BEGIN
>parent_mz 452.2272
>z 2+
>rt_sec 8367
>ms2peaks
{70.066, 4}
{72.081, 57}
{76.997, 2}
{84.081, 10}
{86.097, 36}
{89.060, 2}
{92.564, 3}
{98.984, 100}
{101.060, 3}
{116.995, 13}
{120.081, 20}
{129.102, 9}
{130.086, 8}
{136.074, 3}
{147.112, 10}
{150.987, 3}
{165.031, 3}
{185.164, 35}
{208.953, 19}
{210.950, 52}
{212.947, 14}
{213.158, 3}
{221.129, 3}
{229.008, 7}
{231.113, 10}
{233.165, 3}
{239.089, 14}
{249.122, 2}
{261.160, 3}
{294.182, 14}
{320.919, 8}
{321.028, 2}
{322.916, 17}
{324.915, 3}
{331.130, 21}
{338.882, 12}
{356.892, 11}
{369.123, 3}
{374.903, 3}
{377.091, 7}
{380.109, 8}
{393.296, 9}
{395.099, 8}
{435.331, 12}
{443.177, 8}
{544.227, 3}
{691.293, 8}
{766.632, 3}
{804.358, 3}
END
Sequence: VLFTC(mmts)FK
Probability correct: 99%
Precursor error: +0.5 ppm | Intensity explained: 36% | Bonds covered: 5 of 6 | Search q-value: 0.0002 | Residues the ladder does not order: V1-L2
Matched peaks:
m/z 72.081: immonium V
m/z 84.081: immonium K-NH3
m/z 86.097: immonium L/I
m/z 120.081: immonium F
m/z 129.102: y1-H2O
m/z 130.086: y1-NH3
m/z 147.112: y1
m/z 185.164: a2
m/z 213.158: b2
m/z 294.182: y2
m/z 443.177: y3
m/z 544.227: y4
m/z 691.293: y5

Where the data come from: The sample is from Homo sapiens. Sample conditions: material: nuclear extract of leukemia cells; treatment: anti-BRD4 pull-down; extract: BRD4 immunopurification, on-bead digest. Enzymatic digestion was performed using trypsin. Data were collected with HCD fragmentation on Q Exactive.